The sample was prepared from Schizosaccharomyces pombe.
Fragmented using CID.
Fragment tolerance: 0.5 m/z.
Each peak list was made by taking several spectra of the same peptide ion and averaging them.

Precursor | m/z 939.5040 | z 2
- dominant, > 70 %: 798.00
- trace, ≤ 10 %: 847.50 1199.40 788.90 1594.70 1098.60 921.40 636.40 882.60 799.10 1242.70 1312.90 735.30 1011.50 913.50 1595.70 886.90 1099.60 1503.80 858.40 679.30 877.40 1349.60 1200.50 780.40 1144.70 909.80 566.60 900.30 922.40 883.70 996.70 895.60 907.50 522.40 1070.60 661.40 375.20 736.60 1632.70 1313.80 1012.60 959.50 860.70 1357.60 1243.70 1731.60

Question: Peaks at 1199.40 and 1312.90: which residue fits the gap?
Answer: Between the peaks lies a gap of 113.50, matching leucine or isoleucine (L/I), for which the residue mass is 113.08.

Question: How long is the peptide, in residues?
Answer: Residues: 18.

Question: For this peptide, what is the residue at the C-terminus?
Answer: Lysine, written K.

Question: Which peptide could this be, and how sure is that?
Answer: LAVPGGALTSEFVNFEVK (0.99)

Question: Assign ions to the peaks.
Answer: y5 (636.40) | y6 (735.30) | y15-H2O 2+ (788.90) | y15 2+ (798.00) | y16 2+ (847.50) | y7 (882.60) | y7 M+1 (883.70) | y8 (1011.50) | y8 M+1 (1012.60) | y9 (1098.60) | y9 M+1 (1099.60) | y10 (1199.40) | y10 M+1 (1200.50) | b13 (1242.70) | b13 M+1 (1243.70) | y11 (1312.90) | y11 M+1 (1313.80) | b15 (1503.80) | y15 (1594.70) | y15 M+1 (1595.70)

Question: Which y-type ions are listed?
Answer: y5, y6, y7, y8, y9, y10, y11, y15 and y16.

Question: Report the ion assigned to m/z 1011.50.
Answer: You are looking at y8 at m/z 1011.50, which corresponds to the last 8 residues (EFVNFEVK), charge 1+.

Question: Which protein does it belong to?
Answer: Serine/threonine-protein kinase tor2 (tor2, Q9Y7K2), residues 111 to 128.